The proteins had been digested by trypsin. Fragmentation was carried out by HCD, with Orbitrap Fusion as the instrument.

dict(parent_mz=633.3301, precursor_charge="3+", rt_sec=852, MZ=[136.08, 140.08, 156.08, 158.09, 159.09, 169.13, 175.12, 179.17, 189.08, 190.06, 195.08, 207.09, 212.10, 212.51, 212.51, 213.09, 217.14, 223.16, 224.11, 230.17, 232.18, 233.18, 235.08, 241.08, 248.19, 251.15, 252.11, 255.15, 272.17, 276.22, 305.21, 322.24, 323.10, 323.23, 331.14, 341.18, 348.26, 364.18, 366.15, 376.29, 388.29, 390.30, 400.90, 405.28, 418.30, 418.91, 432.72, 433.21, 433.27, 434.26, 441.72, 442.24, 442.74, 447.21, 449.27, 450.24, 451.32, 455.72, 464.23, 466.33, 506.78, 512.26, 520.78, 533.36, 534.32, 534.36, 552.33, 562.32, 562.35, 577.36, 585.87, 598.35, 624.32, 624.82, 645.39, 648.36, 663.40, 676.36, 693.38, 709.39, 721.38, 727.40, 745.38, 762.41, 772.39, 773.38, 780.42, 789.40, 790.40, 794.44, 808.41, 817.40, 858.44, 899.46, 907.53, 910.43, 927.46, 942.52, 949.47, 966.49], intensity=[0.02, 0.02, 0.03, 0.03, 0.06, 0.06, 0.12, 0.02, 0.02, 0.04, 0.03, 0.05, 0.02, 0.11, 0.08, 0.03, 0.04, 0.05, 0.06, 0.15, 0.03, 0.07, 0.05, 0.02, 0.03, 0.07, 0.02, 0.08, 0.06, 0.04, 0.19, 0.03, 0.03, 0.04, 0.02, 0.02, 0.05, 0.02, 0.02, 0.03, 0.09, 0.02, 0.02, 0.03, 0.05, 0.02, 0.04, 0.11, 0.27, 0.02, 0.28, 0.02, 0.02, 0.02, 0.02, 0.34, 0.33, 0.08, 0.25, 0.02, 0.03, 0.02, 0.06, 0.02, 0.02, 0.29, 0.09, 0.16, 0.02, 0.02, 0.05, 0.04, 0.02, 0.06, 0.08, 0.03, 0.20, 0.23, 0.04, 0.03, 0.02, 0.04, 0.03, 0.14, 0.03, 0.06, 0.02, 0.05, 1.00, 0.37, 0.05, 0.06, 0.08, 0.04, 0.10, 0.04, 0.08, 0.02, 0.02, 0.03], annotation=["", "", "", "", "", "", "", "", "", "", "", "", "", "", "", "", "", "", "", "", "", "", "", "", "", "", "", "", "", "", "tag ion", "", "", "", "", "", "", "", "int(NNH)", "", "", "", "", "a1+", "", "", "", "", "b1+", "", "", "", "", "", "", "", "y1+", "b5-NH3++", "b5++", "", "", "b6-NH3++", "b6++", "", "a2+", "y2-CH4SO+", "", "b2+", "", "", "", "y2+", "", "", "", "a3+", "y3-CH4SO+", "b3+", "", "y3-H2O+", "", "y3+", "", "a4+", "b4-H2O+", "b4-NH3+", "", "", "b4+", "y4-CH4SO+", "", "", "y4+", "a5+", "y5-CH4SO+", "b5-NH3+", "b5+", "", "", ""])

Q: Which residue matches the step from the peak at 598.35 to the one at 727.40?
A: The gap is 129.05, which matches glutamate (E), residue mass 129.04.

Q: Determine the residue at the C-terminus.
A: Lysine, K.

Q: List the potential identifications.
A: (+304.21)-QENNHLMEM(+15.99)K(+304.21) (0.99)

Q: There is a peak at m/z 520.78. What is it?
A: m/z 520.78 is b6++: the first 6 residues (QENNHL), charge 2+.

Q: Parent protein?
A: Rho-associated protein kinase 2 (Rock2, Q62868), residues 829 to 838.

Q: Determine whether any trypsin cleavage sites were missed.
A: None present.